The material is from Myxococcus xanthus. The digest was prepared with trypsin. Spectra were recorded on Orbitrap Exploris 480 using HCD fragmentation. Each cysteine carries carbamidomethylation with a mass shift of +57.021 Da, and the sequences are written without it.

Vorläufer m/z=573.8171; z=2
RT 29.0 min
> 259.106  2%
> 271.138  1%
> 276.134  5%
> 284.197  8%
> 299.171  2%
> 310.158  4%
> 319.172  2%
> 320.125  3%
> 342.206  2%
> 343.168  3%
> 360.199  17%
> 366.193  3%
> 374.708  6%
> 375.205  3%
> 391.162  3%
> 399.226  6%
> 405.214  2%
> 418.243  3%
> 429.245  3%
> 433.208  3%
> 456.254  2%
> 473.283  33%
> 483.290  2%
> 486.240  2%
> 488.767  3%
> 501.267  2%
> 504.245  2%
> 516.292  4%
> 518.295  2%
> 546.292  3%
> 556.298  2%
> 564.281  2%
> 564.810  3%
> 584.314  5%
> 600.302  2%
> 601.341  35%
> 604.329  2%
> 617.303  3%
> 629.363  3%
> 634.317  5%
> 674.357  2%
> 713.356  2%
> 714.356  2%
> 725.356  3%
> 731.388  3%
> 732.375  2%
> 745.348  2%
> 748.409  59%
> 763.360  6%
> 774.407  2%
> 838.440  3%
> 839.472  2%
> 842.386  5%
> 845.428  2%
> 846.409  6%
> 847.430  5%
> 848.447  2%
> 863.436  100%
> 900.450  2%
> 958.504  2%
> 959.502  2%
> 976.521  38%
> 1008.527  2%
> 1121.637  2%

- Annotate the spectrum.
  360.199: y3 +NAR, 473.283: y4 +L, 601.341: y5 +Q, 748.409: y6 +F, 374.708: y6²⁺, 863.436: y7 +D, 976.521: y8 +L, 488.767: y8²⁺, 284.197: b3 +GLL, 399.226: b4 +D, 546.292: b5 +F, 674.357: b6 +Q, 343.168: y3-NH3, 456.254: y4-NH3, 584.314: y5-NH3, 731.388: y6-NH3, 366.193: y6-NH3²⁺, 845.428: y7-H2O, 846.409: y7-NH3, 958.504: y8-H2O, 959.502: y8-NH3, 518.295: a5, 564.810: parent-H2O²⁺, 276.134: int(FQ), 299.171: int(LNA), 391.162: int(DFQ), 504.245: int(LDFQ)

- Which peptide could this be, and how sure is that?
  1. GLLDFQLNAR (high)

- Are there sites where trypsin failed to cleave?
  Missed sites: 0.

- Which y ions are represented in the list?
  y3, y4, y5, y6, y7 and y8.

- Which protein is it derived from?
  carbonic anhydrase (HNV28_09095, A0A7Y4IFU9), residues 7 to 16 (not unique: other genes encoding it, 1).